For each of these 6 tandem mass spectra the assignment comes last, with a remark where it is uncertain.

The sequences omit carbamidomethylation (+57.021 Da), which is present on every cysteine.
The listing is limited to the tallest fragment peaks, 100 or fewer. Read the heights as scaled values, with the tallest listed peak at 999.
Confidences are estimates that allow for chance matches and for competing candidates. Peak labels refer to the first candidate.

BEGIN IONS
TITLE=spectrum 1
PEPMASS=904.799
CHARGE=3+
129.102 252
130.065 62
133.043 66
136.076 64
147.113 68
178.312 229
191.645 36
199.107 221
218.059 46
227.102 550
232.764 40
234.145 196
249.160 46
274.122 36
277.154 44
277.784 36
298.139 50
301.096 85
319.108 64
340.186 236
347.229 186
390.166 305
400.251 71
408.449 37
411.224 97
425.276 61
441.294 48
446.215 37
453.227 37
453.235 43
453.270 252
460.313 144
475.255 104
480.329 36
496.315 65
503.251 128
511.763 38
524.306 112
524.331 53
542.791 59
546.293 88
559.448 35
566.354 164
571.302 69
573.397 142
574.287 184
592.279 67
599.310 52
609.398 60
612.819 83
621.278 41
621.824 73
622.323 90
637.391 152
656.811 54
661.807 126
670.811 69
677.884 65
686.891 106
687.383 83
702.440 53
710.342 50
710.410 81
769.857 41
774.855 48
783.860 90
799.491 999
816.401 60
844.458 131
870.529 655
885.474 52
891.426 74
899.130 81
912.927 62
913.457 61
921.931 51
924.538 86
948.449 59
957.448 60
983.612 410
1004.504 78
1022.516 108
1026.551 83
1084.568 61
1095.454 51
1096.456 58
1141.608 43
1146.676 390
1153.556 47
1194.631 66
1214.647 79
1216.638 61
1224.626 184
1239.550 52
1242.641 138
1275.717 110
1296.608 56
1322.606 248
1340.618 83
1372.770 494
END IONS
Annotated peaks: 147.11 y1 +K; 234.15 y2 +S; 347.23 y3 +L; 460.31 y4 +I; 573.40 y5 +I; 702.44 y6 +E; 799.49 y7 +P; 400.25 y7²⁺; 870.53 y8 +A; 983.61 y9 +L; 1146.68 y10 +Y; 1275.72 y11 +E; 1372.77 y12 +P; 686.89 y12²⁺; 441.29 b4; 1022.52 b8; 511.76 b8²⁺; 1340.62 b11 +CGT; 670.81 b11²⁺; 783.86 b13²⁺ +PE; 921.93 b15²⁺ +YL; 957.45 b16²⁺ +A; 129.10 y1-H2O; 677.88 y12-H2O²⁺; 524.33 b5-H3PO4; 710.41 b6-H3PO4; 891.43 b7-H2O; 446.22 b7-H2O²⁺; 924.54 b8-H3PO4; 1004.50 b8-H2O; 503.25 b8-NH3²⁺; 1084.57 b9-H3PO4; 542.79 b9-H3PO4²⁺; 571.30 b10-H3PO4²⁺; 1242.64 b11-H3PO4; 1322.61 b11-H2O; 621.82 b11-H3PO4²⁺; 661.81 b11-H2O²⁺; 774.86 b13-H2O²⁺; 816.40 b14-H3PO4²⁺; 912.93 b15-H2O²⁺; 948.45 b16-H2O²⁺; 899.13 p-NH3³⁺; 199.11 int. TP; 218.06 int. CG; 227.10 int. PE; 249.16 int. YL-CO; 274.12 int. LC; 277.15 int. YL; 298.14 int. APE; 301.10 int. CGT-H2O; 319.11 int. CGT; 340.19 int. PEI; 390.17 int. PEY; 411.22 int. LAPE; 453.27 int. PEII; 566.35 int. PEIIL; 574.29 int. PEYLA; 133.04 imm(C(cam)); 136.08 imm(Y); 622.32 b11-H3PO4²⁺ 13C; 687.38 y12²⁺ 13C
Putative peptide: VKGRT[+79.9663]WTLCGTPEYLAPEIILSK (0.95)
Modifications: phosphorylation on T5
Elemental formula: C120H195N30O37PS
Order not fixed by the main ion series: V1-R4, T5-L8, C9-T11

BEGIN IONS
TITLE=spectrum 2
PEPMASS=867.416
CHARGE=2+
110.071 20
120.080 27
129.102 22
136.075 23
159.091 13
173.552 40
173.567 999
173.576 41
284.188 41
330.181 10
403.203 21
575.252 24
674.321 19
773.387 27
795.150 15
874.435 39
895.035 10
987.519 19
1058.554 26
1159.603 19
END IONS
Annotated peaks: 403.20 y4; 575.25 y6 +GD; 674.32 y7 +V; 773.39 y8 +V; 874.44 y9 +T; 987.52 y10 +L; 1058.55 y11 +A; 330.18 b3-H3PO4; 120.08 imm(F)
Putative peptide: IFS[+79.9663]FTALTVVGDGNGR (0.98)
Modifications: phosphorylation on S3
Elemental formula: C74H117N20O26P
Order not fixed by the main ion series: I1-T5, G11-D12, G13-R16

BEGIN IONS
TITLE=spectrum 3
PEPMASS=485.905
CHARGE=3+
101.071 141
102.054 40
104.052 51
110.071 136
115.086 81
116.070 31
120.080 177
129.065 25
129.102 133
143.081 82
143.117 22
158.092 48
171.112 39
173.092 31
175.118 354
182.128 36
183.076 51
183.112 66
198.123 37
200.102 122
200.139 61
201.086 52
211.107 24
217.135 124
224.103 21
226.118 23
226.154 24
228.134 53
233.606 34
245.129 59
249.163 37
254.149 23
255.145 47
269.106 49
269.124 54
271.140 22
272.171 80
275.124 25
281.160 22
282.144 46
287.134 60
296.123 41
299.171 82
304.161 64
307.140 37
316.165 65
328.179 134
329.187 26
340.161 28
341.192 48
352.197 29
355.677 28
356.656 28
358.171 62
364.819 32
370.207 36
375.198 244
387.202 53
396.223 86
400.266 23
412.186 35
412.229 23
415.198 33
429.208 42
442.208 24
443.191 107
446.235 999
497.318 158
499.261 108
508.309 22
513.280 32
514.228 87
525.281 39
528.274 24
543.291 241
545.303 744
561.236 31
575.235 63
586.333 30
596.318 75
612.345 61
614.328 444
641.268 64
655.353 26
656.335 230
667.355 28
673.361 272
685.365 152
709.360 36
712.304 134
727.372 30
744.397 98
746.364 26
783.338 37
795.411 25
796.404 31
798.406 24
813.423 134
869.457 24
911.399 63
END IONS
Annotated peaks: 175.12 y1 +R; 304.16 y2 +E; 375.20 y3 +A; 446.24 y4 +A; 545.30 y5 +V; 673.36 y6 +Q; 744.40 y7 +A; 641.27 b5; 712.30 b6 +A; 356.66 b6²⁺; 783.34 b7 +A; 911.40 b8 +Q; 158.09 y1-NH3; 287.13 y2-NH3; 358.17 y3-NH3; 429.21 y4-NH3; 528.27 y5-NH3; 655.35 y6-H2O; 656.34 y6-NH3; 328.18 y6-H2O²⁺; 727.37 y7-NH3; 798.41 y8-NH3; 198.12 b2-H3PO4; 299.17 b3-H3PO4; 396.22 b4-H3PO4; 543.29 b5-H3PO4; 614.33 b6-H3PO4; 685.37 b7-H3PO4; 813.42 b8-H3PO4; 115.09 int. AA-CO; 143.08 int. AA; 143.12 int. VA-CO; 171.11 int. VA; 173.09 int. AE-CO; 183.08 int. AE-H2O; 200.10 int. AQ; 200.14 int. QV-CO; 201.09 int. AE; 217.14 int. PF-CO; 228.13 int. QV; 245.13 int. PF; 271.14 int. AAQ; 316.17 int. PFA; 370.21 int. AAQV; 387.20 int. PFAA; 101.07 imm(Q); 102.05 imm(E); 120.08 imm(F)
Putative peptide: KS[+79.9663]TPFAAQVAAER (0.65) / KST[+79.9663]PFAAQVAAER (0.35)

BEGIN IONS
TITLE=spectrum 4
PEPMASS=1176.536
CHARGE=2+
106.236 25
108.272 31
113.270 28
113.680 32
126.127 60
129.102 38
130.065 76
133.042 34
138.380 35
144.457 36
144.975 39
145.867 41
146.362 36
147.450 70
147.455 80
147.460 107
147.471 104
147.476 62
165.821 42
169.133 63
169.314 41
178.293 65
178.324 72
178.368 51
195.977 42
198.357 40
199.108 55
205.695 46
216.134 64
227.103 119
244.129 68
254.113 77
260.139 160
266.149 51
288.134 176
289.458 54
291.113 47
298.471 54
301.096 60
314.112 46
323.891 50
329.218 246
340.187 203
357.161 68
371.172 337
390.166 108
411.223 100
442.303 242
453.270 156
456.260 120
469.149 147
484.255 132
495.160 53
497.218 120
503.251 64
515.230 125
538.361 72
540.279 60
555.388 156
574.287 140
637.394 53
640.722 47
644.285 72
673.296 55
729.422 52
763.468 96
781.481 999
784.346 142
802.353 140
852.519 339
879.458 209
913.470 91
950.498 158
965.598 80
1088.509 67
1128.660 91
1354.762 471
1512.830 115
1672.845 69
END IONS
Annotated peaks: 314.11 y2 +S[+79.9663]K; 540.28 y4 +IL; 879.46 y7 +PEI; 950.50 y8 +A; 288.13 b2 +TW; 469.15 b3 +T[+79.9663]; 129.10 y1-H2O; 216.13 y2-H3PO4; 329.22 y3-H3PO4; 442.30 y4-H3PO4; 555.39 y5-H3PO4; 781.48 y7-H3PO4; 852.52 y8-H3PO4; 965.60 y9-H3PO4; 1128.66 y10-H3PO4; 1354.76 y12-H3PO4; 1512.83 y14-H3PO4; 371.17 b3-H3PO4; 484.26 b4-H3PO4; 644.29 b5-H3PO4; 802.35 b7-H3PO4; 260.14 a2; 199.11 int. TP; 227.10 int. PE; 340.19 int. PEI; 390.17 int. PEY; 411.22 int. LAPE; 453.27 int. PEII; 503.25 int. PEYL; 574.29 int. PEYLA; 133.04 imm(C(cam))
Putative peptide: TWT[+79.9663]LCGTPEYLAPEIILS[+79.9663]K (0.95)
Modifications: phosphorylation on T3 and phosphorylation on S18
Elemental formula: C101H160N22O36P2S
Order not fixed by the main ion series: T1-W2, L4-L11, P13-I15, S18-K19

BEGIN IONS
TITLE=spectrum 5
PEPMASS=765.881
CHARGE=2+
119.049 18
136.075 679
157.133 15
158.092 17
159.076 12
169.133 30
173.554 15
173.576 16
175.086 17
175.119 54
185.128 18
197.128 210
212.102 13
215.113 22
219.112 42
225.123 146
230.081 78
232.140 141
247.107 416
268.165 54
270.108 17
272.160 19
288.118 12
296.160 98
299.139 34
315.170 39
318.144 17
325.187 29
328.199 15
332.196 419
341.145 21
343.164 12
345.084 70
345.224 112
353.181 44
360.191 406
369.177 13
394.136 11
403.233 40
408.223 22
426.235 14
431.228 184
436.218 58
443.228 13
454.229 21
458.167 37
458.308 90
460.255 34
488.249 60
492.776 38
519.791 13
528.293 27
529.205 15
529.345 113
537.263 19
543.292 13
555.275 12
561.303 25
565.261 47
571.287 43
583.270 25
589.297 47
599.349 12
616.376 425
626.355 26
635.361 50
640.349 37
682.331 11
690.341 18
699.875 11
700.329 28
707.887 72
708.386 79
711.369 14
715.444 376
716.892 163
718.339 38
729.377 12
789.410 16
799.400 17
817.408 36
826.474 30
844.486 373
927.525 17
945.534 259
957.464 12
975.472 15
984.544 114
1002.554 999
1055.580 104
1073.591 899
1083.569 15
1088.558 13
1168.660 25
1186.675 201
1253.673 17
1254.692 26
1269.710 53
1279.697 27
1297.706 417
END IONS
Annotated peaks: 175.12 y1 +R; 232.14 y2 +G; 345.22 y3 +L; 458.31 y4 +L; 529.35 y5 +A; 616.38 y6 +S; 715.44 y7 +V; 844.49 y8 +E; 945.53 y9 +T; 1002.55 y10 +G; 1073.59 y11 +A; 1186.68 y12 +L; 345.08 b2 +YT[+79.9663]; 458.17 b3 +L; 529.21 b4 +A; 158.09 y1-NH3; 215.11 y2-NH3; 328.20 y3-NH3; 599.35 y6-NH3; 826.47 y8-H2O; 927.53 y9-H2O; 984.54 y10-H2O; 492.78 y10-H2O²⁺; 1055.58 y11-H2O; 528.29 y11-H2O²⁺; 1168.66 y12-H2O; 1269.71 y13-H3PO4; 635.36 y13-H3PO4²⁺; 247.11 b2-H3PO4; 360.19 b3-H3PO4; 431.23 b4-H3PO4; 488.25 b5-H3PO4; 589.30 b6-H3PO4; 718.34 b7-H3PO4; 817.41 b8-H3PO4; 975.47 b10-H3PO4; 1088.56 b11-H3PO4; 716.89 p-H3PO4²⁺; 157.13 int. LA-CO; 159.08 int. GT; 185.13 int. LA; 270.11 int. GTE-H2O; 272.16 int. SAL; 288.12 int. GTE; 136.08 imm(Y)
Putative peptide: YT[+79.9663]LAGTEVSALLGR (0.99)
Modifications: phosphorylation on T2
Elemental formula: C64H108N17O24P
Order not fixed by the main ion series: Y1-T2

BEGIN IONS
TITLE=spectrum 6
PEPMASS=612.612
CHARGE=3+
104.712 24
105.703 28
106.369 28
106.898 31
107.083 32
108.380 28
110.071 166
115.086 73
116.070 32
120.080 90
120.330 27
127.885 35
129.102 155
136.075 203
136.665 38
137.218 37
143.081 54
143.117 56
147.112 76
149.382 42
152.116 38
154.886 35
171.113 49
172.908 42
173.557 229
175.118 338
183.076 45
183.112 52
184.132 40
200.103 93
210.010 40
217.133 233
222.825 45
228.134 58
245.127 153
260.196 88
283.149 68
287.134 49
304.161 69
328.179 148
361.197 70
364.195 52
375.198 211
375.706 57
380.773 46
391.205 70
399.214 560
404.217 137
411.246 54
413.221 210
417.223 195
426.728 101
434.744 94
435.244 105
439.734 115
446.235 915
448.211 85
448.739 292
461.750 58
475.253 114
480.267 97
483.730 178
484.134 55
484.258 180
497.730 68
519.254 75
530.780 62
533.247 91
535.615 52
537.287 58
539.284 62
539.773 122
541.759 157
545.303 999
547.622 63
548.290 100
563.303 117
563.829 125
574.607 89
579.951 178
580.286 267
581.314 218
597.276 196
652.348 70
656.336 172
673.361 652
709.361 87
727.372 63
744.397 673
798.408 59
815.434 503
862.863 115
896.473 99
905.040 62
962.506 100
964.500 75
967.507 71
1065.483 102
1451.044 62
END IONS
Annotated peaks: 175.12 y1 +R; 304.16 y2 +E; 375.20 y3 +A; 446.24 y4 +A; 545.30 y5 +V; 673.36 y6 +Q; 744.40 y7 +A; 815.43 y8 +A; 962.51 y9 +F; 287.13 y2-NH3; 656.34 y6-NH3; 328.18 y6-H2O²⁺; 727.37 y7-NH3; 798.41 y8-NH3; 399.21 y8-H2O²⁺; 283.15 b3-H3PO4; 411.25 b4-H3PO4; 497.73 b9-H3PO4²⁺; 1065.48 b10-H3PO4; 533.25 b10-H3PO4²⁺; 597.28 b11-H3PO4²⁺; 579.95 p-H3PO4³⁺; 115.09 int. AA-CO; 143.08 int. AA; 143.12 int. VA-CO; 171.11 int. VA; 200.10 int. AQ; 217.13 int. PF-CO; 228.13 int. QV; 245.13 int. PF; 120.08 imm(F); 580.29 p-H3PO4³⁺ 13C
Putative peptide: GS[+79.9663]RKST[+79.9663]PFAAQVAAER (0.50) / GS[+79.9663]RKS[+79.9663]TPFAAQVAAER (0.35) / GSRKS[+79.9663]T[+79.9663]PFAAQVAAER (0.15)

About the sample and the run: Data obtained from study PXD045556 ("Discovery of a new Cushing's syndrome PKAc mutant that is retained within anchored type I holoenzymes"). Species listed for the study: Escherichia coli and Homo sapiens.